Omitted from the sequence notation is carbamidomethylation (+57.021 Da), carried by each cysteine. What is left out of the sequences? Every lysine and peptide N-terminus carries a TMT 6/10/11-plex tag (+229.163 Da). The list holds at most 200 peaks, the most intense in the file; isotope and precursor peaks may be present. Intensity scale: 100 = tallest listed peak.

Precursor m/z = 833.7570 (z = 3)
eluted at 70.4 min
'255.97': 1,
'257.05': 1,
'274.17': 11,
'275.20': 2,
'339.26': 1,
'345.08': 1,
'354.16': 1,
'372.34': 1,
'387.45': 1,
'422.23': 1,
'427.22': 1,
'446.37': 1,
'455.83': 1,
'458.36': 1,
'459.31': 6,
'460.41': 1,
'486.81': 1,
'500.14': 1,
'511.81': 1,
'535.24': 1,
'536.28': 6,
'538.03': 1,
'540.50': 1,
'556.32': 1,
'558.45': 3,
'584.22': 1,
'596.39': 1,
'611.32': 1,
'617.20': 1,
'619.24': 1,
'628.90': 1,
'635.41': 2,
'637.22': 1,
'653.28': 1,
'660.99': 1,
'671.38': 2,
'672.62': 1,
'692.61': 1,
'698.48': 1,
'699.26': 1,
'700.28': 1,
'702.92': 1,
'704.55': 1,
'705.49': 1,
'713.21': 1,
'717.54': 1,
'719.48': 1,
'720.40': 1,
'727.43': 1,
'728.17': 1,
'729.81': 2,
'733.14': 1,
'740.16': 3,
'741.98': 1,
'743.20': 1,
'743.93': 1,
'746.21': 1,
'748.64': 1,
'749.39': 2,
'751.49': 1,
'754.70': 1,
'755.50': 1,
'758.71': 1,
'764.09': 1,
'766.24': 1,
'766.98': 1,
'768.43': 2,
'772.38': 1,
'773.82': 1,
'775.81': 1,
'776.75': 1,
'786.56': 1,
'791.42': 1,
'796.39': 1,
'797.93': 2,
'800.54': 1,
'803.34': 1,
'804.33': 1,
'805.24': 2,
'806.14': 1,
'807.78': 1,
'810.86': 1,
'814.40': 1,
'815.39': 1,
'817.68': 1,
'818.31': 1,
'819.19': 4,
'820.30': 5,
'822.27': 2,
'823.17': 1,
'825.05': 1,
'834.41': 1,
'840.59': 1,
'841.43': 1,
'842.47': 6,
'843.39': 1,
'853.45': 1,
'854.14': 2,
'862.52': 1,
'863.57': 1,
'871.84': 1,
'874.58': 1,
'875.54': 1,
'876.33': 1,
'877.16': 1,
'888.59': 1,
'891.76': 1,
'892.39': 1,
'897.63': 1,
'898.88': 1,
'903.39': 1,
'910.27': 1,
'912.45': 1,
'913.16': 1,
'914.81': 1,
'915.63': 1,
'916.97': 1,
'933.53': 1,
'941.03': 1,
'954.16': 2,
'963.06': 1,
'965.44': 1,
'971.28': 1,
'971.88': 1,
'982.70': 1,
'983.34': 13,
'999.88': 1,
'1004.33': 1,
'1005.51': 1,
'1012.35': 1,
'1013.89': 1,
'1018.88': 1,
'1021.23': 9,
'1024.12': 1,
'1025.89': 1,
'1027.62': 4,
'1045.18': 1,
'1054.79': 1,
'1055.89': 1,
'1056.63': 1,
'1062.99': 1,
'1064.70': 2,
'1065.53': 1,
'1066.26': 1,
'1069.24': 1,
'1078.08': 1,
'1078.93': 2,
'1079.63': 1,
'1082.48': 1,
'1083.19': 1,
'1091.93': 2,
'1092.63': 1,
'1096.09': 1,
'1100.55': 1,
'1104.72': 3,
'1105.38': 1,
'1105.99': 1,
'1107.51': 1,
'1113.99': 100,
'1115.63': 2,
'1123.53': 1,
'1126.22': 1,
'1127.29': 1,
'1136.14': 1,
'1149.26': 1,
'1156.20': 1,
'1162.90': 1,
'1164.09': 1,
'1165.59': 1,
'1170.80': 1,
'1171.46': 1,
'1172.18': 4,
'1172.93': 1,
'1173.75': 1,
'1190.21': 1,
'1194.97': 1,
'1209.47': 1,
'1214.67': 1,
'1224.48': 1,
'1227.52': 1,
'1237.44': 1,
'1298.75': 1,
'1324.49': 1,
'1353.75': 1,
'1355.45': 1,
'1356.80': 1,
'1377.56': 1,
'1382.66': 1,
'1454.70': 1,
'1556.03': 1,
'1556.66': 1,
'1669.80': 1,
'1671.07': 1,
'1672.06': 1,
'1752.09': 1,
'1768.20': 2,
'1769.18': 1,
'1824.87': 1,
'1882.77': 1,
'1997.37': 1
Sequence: NDVITVQTPAFAESVTEGDVR, carrying a sodium ion in place of a proton (+21.982 Da) at an undetermined site (confidence 40%); else other (confidence 60%)
Observed mass: 2498.249 Da
Annotation: y2 (274.17); b2 (459.31); b2 M+1 (460.41); b3 (558.45); b14-H2O++ (854.14); y19++ (1021.23); b17++ (1027.62); b19-H2O++ (1104.72); b19++ (1113.99)

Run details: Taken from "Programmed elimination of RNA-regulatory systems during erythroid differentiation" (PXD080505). Species in the dataset: Homo sapiens and Mus musculus. Experimental condition: material: sorted blood reticulocytes; method: TMT multiplexed, SPS-MS3 with FAIMS; fraction: BPRP fraction 10. Proteolysis: trypsin. Method used for fragmentation: CID. Expect fragment mass errors of up to 0.5 m/z.